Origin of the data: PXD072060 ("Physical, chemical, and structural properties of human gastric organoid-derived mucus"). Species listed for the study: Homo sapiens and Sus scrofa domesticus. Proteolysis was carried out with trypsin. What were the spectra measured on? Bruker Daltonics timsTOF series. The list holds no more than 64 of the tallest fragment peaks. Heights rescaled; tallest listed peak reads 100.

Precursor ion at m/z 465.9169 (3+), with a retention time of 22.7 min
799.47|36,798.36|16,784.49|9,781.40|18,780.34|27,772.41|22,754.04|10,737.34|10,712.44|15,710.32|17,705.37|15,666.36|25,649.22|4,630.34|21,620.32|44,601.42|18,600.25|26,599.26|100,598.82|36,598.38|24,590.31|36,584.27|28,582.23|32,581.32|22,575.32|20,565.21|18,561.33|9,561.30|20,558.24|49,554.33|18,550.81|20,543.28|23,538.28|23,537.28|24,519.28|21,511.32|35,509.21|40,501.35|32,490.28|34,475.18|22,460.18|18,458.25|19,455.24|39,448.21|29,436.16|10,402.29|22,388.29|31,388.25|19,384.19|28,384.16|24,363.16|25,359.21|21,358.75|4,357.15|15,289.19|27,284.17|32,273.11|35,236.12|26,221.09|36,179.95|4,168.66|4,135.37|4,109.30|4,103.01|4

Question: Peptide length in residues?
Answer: Residue count: 13.

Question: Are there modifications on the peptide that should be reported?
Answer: No modifications to list.

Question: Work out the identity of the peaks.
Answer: 289.19 y3, 388.25 y4, 501.35 y5, 712.44 y7, 799.47 y8, 598.82 y11 2+, 798.36 b7, 448.21 b8 2+, 590.31 y11-NH3 2+, 780.34 b7-H2O

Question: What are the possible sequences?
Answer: AQPHYSNPLVAAK - 0.99

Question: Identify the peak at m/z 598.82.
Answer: The annotation at m/z 598.82 is y11 2+, which stands for the last 11 residues (PHYSNPLVAAK), charge 2+.

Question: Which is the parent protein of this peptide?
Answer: Potassium-transporting ATPase subunit beta (ATP4B, P51164, Homo sapiens), residues 237 to 249 (other genes whose proteins hold it: 1).